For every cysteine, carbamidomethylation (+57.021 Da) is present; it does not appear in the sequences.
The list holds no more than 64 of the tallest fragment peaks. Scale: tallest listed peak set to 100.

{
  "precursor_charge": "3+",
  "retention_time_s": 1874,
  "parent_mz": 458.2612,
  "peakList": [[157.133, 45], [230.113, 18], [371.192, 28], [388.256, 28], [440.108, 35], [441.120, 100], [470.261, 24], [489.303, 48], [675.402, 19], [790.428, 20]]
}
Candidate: ALDAVIDSVTGALK - high, 90%
PTMs: none
Mass error: +0.6 ppm
Matched intensity: 63%
Backbone bonds with an ion: 6 of 13
Neutral mass: 1371.762 Da
Peak identities:
388.256: y4+
489.303: y5+
675.402: y7+
790.428: y8+
371.192: b4+
470.261: b5+
157.133: a2+
230.113: int. TGA

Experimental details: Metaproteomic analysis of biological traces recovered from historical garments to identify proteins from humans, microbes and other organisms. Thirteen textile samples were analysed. The sample: material: biological traces on historical clothing; extract: SDS-PAGE single band, trypsin digest. Digested with trypsin. Which instrument? Orbitrap Astral.